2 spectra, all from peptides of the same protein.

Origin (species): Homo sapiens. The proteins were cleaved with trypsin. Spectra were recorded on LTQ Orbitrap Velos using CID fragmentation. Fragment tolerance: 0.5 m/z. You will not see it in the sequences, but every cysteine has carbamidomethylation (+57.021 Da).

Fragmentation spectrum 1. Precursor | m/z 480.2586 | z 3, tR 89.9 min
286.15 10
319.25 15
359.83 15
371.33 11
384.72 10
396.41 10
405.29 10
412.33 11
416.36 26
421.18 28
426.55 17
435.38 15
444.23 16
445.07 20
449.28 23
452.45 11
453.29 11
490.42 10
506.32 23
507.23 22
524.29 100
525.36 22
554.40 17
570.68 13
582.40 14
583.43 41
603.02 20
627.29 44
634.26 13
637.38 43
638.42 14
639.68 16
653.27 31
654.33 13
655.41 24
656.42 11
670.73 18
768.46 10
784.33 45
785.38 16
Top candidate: EK[Label:13C(6)15N(2)]FEEMIQQIK[Label:13C(6)15N(2)], confident
Peak labels: 319.25 [y_5 2+] | 384.72 [y_6 2+] | 396.41 [y_3] | 449.28 [y_7 2+ or b_7-H2O 2+] | 506.32 [y_4-H2O] | 524.29 [y_4] | 525.36 [y_4 isotope] | 637.38 [y_5] | 638.42 [y_5 isotope] | 653.27 [b_5-H2O] | 654.33 [b_5-H2O isotope] | 655.41 [y_10 2+] | 768.46 [y_6] | 784.33 [b_6-H2O] | 785.38 [b_6-H2O isotope]

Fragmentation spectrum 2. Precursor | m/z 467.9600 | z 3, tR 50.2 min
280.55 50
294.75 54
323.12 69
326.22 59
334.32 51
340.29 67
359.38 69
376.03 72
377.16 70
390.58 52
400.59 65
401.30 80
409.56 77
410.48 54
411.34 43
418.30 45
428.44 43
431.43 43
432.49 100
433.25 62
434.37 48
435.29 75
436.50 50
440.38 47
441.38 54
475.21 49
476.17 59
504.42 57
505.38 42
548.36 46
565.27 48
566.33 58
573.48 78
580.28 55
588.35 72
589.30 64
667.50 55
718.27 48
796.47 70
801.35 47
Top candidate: QQHVIETLIGK[Label:2H(4)]K[Label:2H(4)], confident
Peak labels: 334.32 [y_6 2+] | 340.29 [y_3] | 475.21 [b_8 2+ or b_4-H2O] | 566.33 [y_5] | 573.48 [y_10 2+] | 667.50 [y_6] | 796.47 [y_7]

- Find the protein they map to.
  T-complex protein 1 subunit epsilon (CCT5, P48643).

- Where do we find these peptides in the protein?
  EKFEEMIQQIK (283-293), QQHVIETLIGKK (503-514).

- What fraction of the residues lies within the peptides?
  Sequence coverage: 23/541 residues, 4%.